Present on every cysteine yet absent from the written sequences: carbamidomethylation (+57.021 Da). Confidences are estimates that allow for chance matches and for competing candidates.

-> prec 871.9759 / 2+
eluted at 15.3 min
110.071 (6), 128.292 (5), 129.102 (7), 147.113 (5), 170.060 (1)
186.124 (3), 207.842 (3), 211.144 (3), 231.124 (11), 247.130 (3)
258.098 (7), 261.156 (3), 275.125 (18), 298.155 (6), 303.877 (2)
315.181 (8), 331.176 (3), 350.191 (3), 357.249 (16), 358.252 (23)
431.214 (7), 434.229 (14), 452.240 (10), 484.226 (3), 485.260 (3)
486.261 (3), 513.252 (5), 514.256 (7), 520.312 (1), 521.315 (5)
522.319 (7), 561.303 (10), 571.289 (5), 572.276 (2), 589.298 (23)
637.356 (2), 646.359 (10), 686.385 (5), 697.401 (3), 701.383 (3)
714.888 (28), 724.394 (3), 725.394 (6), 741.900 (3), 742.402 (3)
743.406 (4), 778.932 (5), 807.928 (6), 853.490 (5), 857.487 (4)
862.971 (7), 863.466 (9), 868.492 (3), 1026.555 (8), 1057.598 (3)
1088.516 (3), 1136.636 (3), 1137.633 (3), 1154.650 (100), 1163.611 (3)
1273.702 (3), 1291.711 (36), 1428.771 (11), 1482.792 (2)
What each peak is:
ion	m/z
y1	147.113
y3	261.156
y7	701.383
y8	857.487
y10	1057.598
y11	1154.650
y12	1291.711
y12++	646.359
y13	1428.771
y13++	714.888
y14++	778.932
b2	315.181
b3	452.240
b4	589.298
b12	1482.792
b12++	741.900
y1-H2O	129.102
y2-H2O	186.124
y11-H2O	1136.636
y11-NH3	1137.633
y12-H2O	1273.702
y12-H2O++	637.356
b2-NH3	298.155
b3-H2O	434.229
b4-H2O	571.289
b4-NH3	572.276
b9-H2O++	561.303
precursor-H2O++	862.971
precursor-NH3++	863.466
internal HH-CO	247.130
internal HH	275.125
immonium H	110.071
b12++ isotope	742.402
Top hit: WKHHPSIRPTLEGGK (99%)
Elemental formula: C79H123N25O20
Theoretical neutral mass: 1741.9376 Da
Precursor mass error: -0.2 ppm
Intensity explained: 68%
Bond coverage: 9 of 14
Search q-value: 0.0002
From protein: Electron transfer flavoprotein-ubiquinone oxidoreductase, mitochondrial (ETFDH, Q16134)
Protein positions: 343-357
Protein's organism: Homo sapiens
Precursor neutral mass: 1741.937 Da

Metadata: The sample originates from Homo sapiens. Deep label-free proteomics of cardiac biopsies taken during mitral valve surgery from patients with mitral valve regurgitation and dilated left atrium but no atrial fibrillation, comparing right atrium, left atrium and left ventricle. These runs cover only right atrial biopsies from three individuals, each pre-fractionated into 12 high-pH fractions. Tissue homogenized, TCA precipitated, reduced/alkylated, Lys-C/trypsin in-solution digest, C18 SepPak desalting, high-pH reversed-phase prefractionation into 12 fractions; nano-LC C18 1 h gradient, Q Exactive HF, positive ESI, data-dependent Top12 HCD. Sample conditions: material: right atrium biopsy; clinical group: mitral valve regurgitation; fraction: 1. Cleaved with trypsin. Ions fragmented via HCD.